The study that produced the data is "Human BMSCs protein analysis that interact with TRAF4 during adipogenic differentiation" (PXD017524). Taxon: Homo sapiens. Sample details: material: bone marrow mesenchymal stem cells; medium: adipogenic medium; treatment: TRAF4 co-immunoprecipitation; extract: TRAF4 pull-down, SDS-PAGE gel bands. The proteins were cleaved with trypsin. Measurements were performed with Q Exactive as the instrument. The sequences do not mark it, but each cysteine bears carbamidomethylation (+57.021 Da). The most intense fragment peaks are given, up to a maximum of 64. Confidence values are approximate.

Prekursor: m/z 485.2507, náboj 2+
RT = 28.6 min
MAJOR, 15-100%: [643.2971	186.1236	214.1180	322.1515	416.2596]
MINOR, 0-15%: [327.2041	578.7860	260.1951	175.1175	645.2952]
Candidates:
  NVIPCPNR - low
Measured neutral mass: 968.487 Da
Ion assignments:
- 175.1175: y1
- 186.1236: a2
- 214.1180: b2
- 322.1515: y5^2+
- 327.2041: b3
- 643.2971: y5